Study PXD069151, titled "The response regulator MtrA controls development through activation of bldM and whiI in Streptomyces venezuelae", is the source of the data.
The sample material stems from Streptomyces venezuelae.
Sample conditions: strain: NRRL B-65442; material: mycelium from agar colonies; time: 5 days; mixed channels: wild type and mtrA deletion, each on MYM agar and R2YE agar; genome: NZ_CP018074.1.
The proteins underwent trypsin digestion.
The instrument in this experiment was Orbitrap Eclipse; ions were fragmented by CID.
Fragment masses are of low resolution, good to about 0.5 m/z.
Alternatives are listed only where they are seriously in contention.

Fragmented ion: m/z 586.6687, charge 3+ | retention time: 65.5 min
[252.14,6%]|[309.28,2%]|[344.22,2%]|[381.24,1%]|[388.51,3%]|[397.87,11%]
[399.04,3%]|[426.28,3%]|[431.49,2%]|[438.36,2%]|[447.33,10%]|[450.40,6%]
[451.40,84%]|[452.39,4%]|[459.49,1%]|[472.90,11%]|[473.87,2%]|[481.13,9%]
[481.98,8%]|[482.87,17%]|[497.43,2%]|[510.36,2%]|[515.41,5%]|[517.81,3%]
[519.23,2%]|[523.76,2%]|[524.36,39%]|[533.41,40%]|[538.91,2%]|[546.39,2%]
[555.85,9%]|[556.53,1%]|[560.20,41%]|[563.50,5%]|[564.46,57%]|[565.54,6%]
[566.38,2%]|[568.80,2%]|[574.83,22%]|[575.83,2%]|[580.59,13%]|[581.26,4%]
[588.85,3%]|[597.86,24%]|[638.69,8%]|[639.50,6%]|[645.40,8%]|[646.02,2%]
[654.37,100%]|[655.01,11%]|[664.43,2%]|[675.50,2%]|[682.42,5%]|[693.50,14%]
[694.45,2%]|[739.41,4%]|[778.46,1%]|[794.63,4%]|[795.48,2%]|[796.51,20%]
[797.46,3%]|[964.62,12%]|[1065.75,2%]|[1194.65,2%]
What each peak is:
y1 +K[TMTpro] 451.40
y2 +L 564.46
y3 +E 693.50
y4 +T 794.63
y4^2 397.87
b3 +[TMTpro]-EFT 682.42
b4 +G 739.41
b5 +G 796.51
b6^2 +P 447.33
b7 +A 964.62
b7^2 482.87
b8^2 +T 533.41
b9 +E 1194.65
b9^2 597.86
y2-H2O 546.39
y3-H2O 675.50
y6-H2O^2 472.90
b6-H2O^2 438.36
b8-H2O^2 524.36
b9-H2O^2 588.85
b10-H2O^2 645.40
b10^2 or a3 654.37
y1 M+1 452.39
y2 M+1 565.54
y3 M+1 694.45
y4 M+1 795.48
b5 M+1 797.46
Top candidate: [TMTpro]-EFTGGPATELK[TMTpro]
Certainty: 0.99
Formula: C67[13C]14H130N14[15N]4O24
Monoisotopic mass: 1756.9856 Da
Mass error: -0.8 ppm
Protein match: Malto-oligosyltrehalose synthase (treY, A0A5P2ALR7)
Position in protein: 753-763
Taxon: Streptomyces venezuelae
Precursor neutral mass: 1756.984 Da
Order not shown by the fragments: E1-T3